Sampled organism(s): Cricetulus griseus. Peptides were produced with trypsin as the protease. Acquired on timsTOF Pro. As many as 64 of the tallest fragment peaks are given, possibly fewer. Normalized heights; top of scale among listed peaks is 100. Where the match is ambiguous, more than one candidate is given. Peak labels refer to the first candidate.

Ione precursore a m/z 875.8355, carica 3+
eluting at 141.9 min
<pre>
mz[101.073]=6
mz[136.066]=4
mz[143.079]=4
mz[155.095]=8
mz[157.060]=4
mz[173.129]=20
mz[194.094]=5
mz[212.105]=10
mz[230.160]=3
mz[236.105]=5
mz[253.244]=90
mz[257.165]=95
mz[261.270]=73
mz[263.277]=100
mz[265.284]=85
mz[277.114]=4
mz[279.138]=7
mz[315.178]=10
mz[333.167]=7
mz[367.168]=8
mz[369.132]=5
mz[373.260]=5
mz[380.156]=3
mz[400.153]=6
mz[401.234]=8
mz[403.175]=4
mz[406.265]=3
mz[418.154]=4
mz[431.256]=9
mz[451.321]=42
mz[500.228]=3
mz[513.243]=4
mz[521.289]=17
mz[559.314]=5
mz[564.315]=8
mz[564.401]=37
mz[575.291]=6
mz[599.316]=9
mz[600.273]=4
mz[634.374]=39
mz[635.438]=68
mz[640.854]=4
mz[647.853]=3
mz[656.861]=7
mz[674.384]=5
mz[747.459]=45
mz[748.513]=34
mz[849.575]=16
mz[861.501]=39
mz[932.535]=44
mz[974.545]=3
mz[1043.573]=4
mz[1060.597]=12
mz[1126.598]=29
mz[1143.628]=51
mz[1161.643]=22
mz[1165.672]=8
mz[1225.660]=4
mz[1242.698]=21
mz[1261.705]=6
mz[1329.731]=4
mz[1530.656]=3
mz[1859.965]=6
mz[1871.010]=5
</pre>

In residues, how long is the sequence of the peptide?
Length: 19 residues.

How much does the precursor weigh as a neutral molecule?
2624.485 Da, found by subtracting 1.00728 from the m/z and multiplying the difference by 3.

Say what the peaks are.
y1 +K(tmtpro): 451.321
y2 +I: 564.401
y3 +A: 635.438
y5 +TI: 849.575
y8 +SND: 1165.672
b1 +(tmtpro)-T: 406.265
b2 +D: 521.289
b3 +I: 634.374
b4 +L: 747.459
b5 +N: 861.501
b6 +A: 932.535
b7 +Q: 1060.597
b8 +T: 1161.643
b7-NH3: 1043.573
b8-H2O: 1143.628
b9-H2O: 1242.698
b10-H2O: 1329.731
b15-H2O: 1859.965
internal-SNDT: 418.154

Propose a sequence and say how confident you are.
(tmtpro)-TDILNAQTVSLSNDTIAIK(tmtpro) (prob. 0.99)

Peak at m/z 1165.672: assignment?
m/z 1165.672 is assigned as y8, that is, the last 8 residues (SNDTIAIK), charge 1+.